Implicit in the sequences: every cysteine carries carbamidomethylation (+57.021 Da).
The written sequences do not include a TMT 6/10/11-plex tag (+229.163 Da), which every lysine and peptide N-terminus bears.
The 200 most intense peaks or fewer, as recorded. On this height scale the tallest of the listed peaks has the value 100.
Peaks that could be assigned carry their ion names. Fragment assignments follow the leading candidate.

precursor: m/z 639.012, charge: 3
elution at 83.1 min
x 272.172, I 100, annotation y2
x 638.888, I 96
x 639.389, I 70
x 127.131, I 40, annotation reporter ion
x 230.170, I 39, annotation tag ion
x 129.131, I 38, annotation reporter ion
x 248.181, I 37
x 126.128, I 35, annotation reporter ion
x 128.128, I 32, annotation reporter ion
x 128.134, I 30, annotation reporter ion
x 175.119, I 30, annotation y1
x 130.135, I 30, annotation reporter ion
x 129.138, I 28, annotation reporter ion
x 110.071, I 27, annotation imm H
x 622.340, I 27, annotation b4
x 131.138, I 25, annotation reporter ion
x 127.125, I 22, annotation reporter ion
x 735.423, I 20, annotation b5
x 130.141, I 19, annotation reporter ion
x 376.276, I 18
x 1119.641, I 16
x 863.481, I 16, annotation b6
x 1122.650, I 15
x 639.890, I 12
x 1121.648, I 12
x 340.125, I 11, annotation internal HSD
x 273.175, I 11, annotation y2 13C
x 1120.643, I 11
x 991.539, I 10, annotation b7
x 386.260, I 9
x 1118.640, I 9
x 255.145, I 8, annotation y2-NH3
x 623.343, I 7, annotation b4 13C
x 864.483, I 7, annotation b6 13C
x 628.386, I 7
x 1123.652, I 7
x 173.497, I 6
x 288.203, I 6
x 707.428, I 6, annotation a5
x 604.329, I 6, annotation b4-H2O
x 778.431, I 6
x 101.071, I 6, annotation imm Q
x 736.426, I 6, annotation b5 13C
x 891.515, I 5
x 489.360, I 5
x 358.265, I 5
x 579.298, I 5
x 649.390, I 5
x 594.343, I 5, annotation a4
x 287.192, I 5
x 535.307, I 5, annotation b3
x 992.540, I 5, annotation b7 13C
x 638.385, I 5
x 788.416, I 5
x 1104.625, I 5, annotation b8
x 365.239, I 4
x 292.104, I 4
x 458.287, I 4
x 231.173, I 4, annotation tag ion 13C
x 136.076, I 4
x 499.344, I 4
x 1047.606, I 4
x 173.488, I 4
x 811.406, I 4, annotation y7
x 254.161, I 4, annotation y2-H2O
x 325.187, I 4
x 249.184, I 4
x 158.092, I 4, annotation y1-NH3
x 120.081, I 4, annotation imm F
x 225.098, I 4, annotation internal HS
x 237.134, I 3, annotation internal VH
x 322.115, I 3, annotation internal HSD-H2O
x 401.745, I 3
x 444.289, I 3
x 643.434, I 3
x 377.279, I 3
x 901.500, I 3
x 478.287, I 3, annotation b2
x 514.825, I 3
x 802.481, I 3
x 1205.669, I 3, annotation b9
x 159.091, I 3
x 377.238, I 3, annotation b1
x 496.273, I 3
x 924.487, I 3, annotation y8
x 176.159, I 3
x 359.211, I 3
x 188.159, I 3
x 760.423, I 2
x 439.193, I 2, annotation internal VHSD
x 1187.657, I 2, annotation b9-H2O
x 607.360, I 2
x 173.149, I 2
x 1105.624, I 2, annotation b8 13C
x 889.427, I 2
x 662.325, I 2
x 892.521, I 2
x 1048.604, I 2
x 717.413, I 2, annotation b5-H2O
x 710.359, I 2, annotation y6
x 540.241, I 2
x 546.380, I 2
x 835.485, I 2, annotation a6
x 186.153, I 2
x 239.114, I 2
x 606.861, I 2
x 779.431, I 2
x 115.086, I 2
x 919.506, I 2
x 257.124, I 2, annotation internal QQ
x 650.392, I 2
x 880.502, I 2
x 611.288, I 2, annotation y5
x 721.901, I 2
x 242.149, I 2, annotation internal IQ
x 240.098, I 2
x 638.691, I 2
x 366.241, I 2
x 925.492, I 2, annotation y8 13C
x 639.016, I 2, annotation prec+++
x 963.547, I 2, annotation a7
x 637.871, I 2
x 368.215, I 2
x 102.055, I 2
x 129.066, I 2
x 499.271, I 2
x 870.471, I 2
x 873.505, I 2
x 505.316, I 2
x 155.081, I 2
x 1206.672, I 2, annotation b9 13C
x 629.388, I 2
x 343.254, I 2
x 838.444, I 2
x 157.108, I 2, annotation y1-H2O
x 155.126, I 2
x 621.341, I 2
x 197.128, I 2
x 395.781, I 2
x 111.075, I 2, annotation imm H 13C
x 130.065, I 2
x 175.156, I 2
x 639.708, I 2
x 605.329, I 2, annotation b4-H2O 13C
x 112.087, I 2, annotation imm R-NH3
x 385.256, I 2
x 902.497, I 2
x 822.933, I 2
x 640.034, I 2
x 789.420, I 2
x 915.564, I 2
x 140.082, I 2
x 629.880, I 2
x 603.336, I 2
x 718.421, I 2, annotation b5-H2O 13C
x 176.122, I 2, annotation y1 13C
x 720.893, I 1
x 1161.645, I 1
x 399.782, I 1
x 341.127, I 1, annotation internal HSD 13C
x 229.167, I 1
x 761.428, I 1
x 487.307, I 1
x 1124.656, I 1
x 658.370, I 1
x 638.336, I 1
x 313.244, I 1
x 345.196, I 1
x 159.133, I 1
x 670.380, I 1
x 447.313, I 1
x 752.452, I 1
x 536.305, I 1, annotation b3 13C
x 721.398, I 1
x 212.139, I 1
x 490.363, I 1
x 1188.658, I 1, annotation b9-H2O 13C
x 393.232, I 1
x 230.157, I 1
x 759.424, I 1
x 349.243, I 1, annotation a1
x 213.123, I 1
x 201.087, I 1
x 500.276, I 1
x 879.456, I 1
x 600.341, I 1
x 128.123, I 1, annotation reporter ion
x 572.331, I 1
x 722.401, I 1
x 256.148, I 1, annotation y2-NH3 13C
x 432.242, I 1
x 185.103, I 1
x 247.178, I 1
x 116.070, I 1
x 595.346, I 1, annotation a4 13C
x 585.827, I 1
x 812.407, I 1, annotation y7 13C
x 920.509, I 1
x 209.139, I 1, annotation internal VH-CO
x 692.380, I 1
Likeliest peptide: FTGSIQQLTVHSDPR
ID confidence: almost certain, 99%
Mods: only the fixed ones | Calculated mass: 1914.0162 Da | Bond coverage: 12 of 14

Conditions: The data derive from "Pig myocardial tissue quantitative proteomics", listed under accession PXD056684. The sample comes from Sus scrofa domesticus. The digest was prepared with trypsin. Instrument: Orbitrap Fusion, HCD.